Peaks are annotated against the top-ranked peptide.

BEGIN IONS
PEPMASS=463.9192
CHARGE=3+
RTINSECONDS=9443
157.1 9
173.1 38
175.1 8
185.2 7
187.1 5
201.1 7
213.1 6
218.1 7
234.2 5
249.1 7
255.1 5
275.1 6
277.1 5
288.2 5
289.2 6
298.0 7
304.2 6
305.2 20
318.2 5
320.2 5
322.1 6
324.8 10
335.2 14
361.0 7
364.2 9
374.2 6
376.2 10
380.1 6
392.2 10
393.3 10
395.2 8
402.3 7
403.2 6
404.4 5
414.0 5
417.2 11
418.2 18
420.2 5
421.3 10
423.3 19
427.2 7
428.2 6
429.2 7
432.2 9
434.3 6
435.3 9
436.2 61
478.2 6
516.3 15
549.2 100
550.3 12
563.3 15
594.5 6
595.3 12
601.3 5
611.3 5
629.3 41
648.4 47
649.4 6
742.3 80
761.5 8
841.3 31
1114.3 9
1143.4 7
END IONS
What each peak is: 218.1 (y2), 305.2 (y3), 436.2 (y4), 549.2 (y5), 275.1 (y5 2+), 648.4 (y6), 324.8 (y6 2+), 761.5 (y7), 417.2 (y8 2+), 595.3 (y11 2+), 629.3 (b6), 742.3 (b7), 841.3 (b8), 421.3 (b8 2+), 288.2 (y3-NH3), 418.2 (y4-H2O), 173.1 (a2), 550.3 (y5 13C), 649.4 (y6 13C)
ID: AELEDALVLMSAK [99%]
PTMs: none | Precursor error: +9.8 ppm | Explained intensity: 61% | Species: Leishmania donovani | Residues the ladder does not order: A1-E2, L3-D5, A12-K13

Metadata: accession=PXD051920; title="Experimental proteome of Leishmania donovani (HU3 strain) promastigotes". Species sampled: Leishmania donovani. Sample details: strain: HU3; material: promastigote cells; time: mid-logarithmic growth phase; medium: RPMI with 10% fetal bovine serum and hemin. Digest: trypsin. The measurements were made on LTQ Orbitrap Velos. MS2 resolution: low (0.5 m/z tolerance).